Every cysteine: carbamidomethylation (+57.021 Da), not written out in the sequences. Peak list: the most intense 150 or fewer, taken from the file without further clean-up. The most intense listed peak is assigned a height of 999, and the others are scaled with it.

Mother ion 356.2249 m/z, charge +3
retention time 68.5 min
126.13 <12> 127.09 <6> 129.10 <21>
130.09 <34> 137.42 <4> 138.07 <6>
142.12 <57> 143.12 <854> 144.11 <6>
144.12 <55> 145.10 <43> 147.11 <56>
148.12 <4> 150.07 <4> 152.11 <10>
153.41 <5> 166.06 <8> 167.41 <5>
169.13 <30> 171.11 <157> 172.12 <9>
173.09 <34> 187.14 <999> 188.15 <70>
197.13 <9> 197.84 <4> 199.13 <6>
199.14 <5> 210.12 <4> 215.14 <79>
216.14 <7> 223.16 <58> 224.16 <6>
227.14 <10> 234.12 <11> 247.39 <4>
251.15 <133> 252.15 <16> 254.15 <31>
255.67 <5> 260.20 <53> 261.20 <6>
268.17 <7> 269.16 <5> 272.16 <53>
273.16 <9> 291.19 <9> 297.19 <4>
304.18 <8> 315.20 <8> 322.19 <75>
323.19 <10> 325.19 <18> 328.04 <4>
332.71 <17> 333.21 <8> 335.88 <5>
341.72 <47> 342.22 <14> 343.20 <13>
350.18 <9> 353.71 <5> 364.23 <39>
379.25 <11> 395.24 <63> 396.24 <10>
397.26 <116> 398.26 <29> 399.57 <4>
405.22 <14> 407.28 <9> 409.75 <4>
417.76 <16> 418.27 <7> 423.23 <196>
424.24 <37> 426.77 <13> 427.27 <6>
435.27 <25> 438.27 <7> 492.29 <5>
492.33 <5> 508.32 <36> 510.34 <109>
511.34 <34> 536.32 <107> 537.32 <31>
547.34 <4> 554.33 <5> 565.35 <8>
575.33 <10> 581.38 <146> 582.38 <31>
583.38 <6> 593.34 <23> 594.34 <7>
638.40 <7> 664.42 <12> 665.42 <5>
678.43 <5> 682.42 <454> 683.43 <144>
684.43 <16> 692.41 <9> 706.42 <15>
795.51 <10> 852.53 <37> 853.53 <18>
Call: TLGITALHIK
Confidence in the match: high
Source protein: 40S ribosomal protein S14 (LOC113500782, A0A7E5WBC0)
Residues: 87-96
Protein's organism: Trichoplusia ni
Measured neutral mass: 1065.653 Da
Order taken from the database: T1-L2
Fragment assignments:
y1-H2O+ 129.10
y1-NH3+ 130.09
internal LG-CO 143.12
internal LG-CO isotope 144.12
internal TA-CO 145.10
y1+ 147.11
y1+ isotope 148.12
internal LG 171.11
internal LG isotope 172.12
internal TA 173.09
a2+ 187.14
a2+ isotope 188.15
b2-H2O+ 197.13
y3++ 199.13
b2+ 215.14
b2+ isotope 216.14
internal LH-CO 223.16
internal LH-CO isotope 224.16
internal LH 251.15
internal LH isotope 252.15
b3-H2O+ 254.15
y4++ 255.67
y2+ 260.20
y2+ isotope 261.20
b3+ 272.16
b3+ isotope 273.16
y5++ 291.19
internal ALH 322.19
internal ALH isotope 323.19
y6-H2O++ 332.71
y6-H2O++ isotope 333.21
y6++ 341.72
y6++ isotope 342.22
internal GITA 343.20
internal LHI 364.23
y3-H2O+ 379.25
y3+ 397.26
y3+ isotope 398.26
y8-H2O++ 417.76
y8-H2O++ isotope 418.27
internal TALH 423.23
internal TALH isotope 424.24
y8++ 426.77
y8++ isotope 427.27
internal ALHI 435.27
y4-H2O+ 492.33
y4+ 510.34
y4+ isotope 511.34
y5+ 581.38
y5+ isotope 582.38
y5+ 2nd isotope 583.38
y6-H2O+ 664.42
y6-H2O+ isotope 665.42
y6+ 682.42
y6+ isotope 683.43
y6+ 2nd isotope 684.43
y7+ 795.51
y8+ 852.53
y8+ isotope 853.53

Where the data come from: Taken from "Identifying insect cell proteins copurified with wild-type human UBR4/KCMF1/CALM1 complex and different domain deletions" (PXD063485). The sample under study is from Trichoplusia ni. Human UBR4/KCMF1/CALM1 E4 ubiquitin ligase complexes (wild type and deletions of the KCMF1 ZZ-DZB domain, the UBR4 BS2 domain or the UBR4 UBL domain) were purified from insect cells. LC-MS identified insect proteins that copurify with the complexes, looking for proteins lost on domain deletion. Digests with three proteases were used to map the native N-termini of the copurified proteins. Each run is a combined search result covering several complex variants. Recorded for this sample: strain: High Five cells; material: purified recombinant human UBR4/KCMF1/CALM1 complex with copurified insect proteins; extract: HisTrap affinity and size-exclusion purification. Digested with trypsin. The spectra come from Orbitrap Exploris 480, and fragmentation was by HCD.